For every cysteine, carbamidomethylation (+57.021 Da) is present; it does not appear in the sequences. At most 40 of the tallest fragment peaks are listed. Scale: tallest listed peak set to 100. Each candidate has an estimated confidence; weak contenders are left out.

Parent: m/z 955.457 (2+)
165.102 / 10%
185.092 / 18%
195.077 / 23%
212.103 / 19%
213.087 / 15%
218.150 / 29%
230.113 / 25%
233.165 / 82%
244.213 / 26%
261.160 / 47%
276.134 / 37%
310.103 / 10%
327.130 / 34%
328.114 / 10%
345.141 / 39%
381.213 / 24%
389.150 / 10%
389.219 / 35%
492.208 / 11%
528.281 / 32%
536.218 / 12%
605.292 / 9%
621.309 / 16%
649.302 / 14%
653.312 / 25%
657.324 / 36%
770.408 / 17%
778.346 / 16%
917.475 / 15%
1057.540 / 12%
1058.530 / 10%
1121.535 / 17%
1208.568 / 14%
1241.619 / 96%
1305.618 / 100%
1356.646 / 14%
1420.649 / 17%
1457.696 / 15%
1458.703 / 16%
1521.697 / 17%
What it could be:
#1 LFQTDPSGM[+15.9949]FIEFYAK: 0.99
Molecular formula: C90H128N18O26S; Calculated mass: 1908.8968 Da; Backbone bonds with an ion: 12 of 15; Organism: Entamoeba histolytica; Measured neutral mass: 1908.899 Da; Order not fixed by the main ion series: L1-F2, G8-M9, A15-K16
Ion assignments: 185.092 int PS | 212.103 int QT-H2O | 213.087 int DP | 218.150 y2 | 230.113 int QT | 233.165 a2 | 261.160 b2 | 276.134 int FQ | 327.130 int QTD-H2O | 345.141 int QTD | 381.213 y3 | 389.150 int PSGM[+15.9949] | 389.219 b3 | 492.208 int FQTD | 528.281 y4 | 536.218 int PSGM[+15.9949]F | 605.292 b5 | 649.302 int PSGM[+15.9949]FI | 653.312 y11++ | 657.324 y5 | 770.408 y6 | 917.475 y7 | 1057.540 y9-CH4SO | 1121.535 y9 | 1208.568 y10 | 1241.619 y11-CH4SO | 1305.618 y11 | 1356.646 y12-CH4SO | 1420.649 y12 | 1457.696 y13-CH4SO | 1458.703 y13-CH4SO M+1 | 1521.697 y13

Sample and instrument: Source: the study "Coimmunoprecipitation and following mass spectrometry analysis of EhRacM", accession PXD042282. Sample source (organism): Entamoeba histolytica HM-1:IMSS. Recorded for this sample: strain: HM-1:IMSS; material: trophozoites; genotype: HA-EhRacM overexpression; treatment: DSP crosslinking; medium: BIS medium; extract: anti-HA co-immunoprecipitation eluate. The enzyme used for digestion was trypsin. The instrument was Orbitrap Fusion Lumos.